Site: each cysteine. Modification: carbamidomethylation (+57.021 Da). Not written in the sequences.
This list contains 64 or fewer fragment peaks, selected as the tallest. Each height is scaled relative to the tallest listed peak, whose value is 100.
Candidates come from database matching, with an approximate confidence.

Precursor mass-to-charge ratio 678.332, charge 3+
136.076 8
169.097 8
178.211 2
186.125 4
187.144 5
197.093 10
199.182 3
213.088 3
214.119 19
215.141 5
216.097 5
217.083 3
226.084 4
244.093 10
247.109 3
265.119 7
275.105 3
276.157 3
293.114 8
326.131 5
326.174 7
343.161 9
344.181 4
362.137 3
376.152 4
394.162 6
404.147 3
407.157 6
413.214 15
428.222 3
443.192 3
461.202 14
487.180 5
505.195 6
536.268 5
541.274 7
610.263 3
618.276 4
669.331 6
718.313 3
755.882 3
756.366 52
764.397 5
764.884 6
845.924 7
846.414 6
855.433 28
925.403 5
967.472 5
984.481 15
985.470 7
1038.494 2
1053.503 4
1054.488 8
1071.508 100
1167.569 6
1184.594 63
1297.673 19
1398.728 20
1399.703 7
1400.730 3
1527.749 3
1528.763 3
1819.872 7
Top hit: VNEYETLLSEVSQQHEK
Conf.: firm
Modifications: none; Calculated mass: 2031.9749 Da; Matched intensity: 84%; Order not fixed by the main ion series: E16-K17
Assignments:
ion	m/z
y2	276.157
y3	413.214
y4	541.274
y5	669.331
y6	756.366
y7	855.433
y7²⁺	428.222
y8	984.481
y9	1071.508
y10	1184.594
y11	1297.673
y12	1398.728
y13	1527.749
y13²⁺	764.397
y14²⁺	845.924
y15	1819.872
y16²⁺	967.472
b2	214.119
b3	343.161
y9-H2O	1053.503
y9-NH3	1054.488
y10-NH3	1167.569
y13-NH3²⁺	755.882
b2-NH3	197.093
b3-NH3	326.131
b6-H2O	718.313
a2	186.125
internal TL-CO	187.144
internal TL	215.141
internal SQ	216.097
internal SE	217.083
internal NE-H2O	226.084
internal NE	244.093
internal EY-CO	265.119
internal EY-H2O	275.105
internal EY	293.114
internal ETL-H2O	326.174
internal ETL	344.181
internal YET-H2O	376.152
internal YET	394.162
internal NEY	407.157
imm(Y)	136.076
y13 iso1	1528.763

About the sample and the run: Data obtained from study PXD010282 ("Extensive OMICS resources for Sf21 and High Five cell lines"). Species listed for the study: Spodoptera frugiperda and Trichoplusia ni. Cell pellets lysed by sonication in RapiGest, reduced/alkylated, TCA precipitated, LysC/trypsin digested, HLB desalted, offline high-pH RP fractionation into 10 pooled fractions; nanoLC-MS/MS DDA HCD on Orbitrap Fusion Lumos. Proteolysis was carried out with trypsin. Fragment m/z values are singly charged equivalents where a charge could be assigned, and as recorded otherwise.